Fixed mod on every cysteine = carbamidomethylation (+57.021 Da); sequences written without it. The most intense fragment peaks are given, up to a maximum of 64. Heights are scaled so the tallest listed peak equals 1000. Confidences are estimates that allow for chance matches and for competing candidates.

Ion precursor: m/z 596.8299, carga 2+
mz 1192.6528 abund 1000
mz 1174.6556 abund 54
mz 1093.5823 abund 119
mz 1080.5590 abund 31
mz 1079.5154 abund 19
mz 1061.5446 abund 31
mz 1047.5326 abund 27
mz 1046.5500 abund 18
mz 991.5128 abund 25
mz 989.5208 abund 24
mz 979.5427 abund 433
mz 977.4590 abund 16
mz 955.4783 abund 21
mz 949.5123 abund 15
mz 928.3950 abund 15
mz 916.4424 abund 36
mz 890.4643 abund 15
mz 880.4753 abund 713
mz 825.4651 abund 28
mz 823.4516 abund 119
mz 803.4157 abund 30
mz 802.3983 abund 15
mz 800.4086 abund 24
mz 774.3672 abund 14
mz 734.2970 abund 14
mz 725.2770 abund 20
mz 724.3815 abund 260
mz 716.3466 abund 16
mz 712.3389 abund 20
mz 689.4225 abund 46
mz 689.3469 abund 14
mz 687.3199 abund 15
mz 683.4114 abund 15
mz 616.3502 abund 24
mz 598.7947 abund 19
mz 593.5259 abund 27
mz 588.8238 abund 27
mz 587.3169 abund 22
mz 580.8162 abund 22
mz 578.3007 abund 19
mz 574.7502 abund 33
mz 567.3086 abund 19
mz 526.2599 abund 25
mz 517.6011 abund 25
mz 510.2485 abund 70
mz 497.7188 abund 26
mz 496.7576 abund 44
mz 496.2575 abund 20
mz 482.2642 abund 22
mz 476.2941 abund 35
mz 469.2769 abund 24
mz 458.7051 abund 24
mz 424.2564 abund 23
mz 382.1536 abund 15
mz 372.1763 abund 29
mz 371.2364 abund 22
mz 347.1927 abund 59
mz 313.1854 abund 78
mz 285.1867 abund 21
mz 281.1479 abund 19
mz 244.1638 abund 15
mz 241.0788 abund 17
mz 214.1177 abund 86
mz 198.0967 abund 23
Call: VNVGVK[hydroxyisobutyryl]YAEK
Probability: 90%
Chemical formula: C54H89N13O17
Calculated mass: 1191.6499 Da
Matched intensity: 72%
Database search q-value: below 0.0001
Observed mass: 1191.645 Da
Residues the ladder does not order: A8-E9
Ions assigned: parent = 1192.6528; y7 = 880.4753; y8 = 979.5427; y5 = 724.3815; y6 = 823.4516; y9 = 1093.5823; b2 = 214.1177; b3 = 313.1854; y4 = 510.2485; y3 = 347.1927; b5 = 469.2769; a3 = 285.1867; b9 = 1046.5500; b6 = 683.4114

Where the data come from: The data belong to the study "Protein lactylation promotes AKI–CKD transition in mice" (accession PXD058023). The sample was sourced from Mus musculus. Kidney tissue ground in liquid nitrogen and lysed in 8 M urea with deacetylase inhibitors (NAM, TSA). Proteins reduced with DTT, alkylated with iodoacetamide and digested with trypsin. Lactyl-lysine peptides enriched, analysed by LC-MS/MS on a timsTOF Pro. Sample details: material: kidney. Proteolysis: trypsin. Tandem mass spectra were obtained on timsTOF Pro. Fragments with a clear isotope pattern were recalculated as singly charged ions.